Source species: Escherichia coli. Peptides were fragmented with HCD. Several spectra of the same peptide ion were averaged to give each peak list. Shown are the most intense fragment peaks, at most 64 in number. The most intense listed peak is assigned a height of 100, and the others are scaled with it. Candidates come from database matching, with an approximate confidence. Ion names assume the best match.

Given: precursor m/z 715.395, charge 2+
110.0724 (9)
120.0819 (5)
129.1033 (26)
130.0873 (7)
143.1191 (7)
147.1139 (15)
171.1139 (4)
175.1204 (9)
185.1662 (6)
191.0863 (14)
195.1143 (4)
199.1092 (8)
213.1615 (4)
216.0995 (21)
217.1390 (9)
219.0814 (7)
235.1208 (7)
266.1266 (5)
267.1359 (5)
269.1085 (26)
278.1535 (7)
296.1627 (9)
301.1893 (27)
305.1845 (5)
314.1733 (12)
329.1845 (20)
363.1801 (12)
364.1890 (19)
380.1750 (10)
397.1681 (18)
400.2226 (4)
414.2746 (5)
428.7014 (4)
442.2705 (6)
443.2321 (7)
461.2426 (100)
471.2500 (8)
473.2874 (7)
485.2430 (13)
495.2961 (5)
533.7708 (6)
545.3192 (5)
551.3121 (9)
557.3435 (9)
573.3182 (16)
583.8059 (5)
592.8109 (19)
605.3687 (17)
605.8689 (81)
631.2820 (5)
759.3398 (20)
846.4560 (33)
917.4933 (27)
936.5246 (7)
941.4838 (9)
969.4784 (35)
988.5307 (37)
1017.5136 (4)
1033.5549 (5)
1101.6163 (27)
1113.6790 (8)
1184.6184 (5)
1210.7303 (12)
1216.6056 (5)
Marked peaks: 129.10: y1-H2O, 130.09: y1-NH3, 147.11: y1, 216.10: b3, 278.15: y2, 301.19: a4, 329.18: b4, 414.27: a5, 442.27: b5, 495.30: b6-H2O, 551.31: y10²⁺, 846.46: y7, 917.49: y8, 988.53: y9, 1101.62: y10
Candidates, best first: {"TGGILAAPVRDTMK": "confident, 99%"}
Modifications: none
Explained intensity: 30%
Cleavages seen: 7 of 13
Taxon: Escherichia coli
Order not fixed by the main ion series: T1-G3, P8-T12